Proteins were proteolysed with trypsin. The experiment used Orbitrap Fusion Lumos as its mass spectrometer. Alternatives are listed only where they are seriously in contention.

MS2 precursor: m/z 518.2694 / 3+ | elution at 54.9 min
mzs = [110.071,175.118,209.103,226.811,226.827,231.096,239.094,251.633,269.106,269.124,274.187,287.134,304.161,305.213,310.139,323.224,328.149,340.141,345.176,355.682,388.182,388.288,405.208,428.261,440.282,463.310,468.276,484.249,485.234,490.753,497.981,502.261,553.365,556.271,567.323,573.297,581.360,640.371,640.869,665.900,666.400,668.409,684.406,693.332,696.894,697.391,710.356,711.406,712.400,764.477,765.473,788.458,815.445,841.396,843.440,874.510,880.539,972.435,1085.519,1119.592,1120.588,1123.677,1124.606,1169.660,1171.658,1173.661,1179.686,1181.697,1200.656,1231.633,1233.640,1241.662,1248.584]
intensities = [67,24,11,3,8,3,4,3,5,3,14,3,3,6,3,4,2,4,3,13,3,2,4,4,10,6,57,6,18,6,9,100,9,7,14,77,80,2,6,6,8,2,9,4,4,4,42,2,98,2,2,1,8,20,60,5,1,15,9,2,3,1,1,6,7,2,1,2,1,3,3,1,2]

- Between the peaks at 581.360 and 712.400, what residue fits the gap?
  The separation is 131.040, consistent with methionine (M) at residue mass 131.040.

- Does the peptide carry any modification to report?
  Yes, record a TMTpro tag on the N-terminus.

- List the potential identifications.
  [+304.2071]-YIMMHAPTER (confident)

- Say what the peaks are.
  502.261 (y(4)), 712.400 (b(3)), 581.360 (b(2)), 573.297 (y(5)), 110.071 (immonium H), 843.440 (b(4)), 468.276 (b(1)), 710.356 (y(6)), 175.118 (y(1)), 841.396 (y(7)), 485.234 (y(4)-NH3), 972.435 (y(8)), 355.682 (y(6)++), 209.103 (internal HA), 440.282 (a(1)), 553.365 (a(2)), 684.406 (a(3)), 1085.519 (y(9)), 815.445 (a(4)), 556.271 (y(5)-NH3), 490.753 (b(5)++), 305.213 (tag ion), 484.249 (y(4)-H2O), 269.106 (internal MH), 405.208 (y(3)), 693.332 (y(6)-NH3), 340.141 (internal MHA), 388.182 (y(3)-NH3), 231.096 (internal TE), 310.139 (internal PTE-H2O), 251.633 (y(4)++), 287.134 (y(2)-NH3), 1231.633 (b(8)-H2O), 304.161 (y(2)), 328.149 (internal PTE)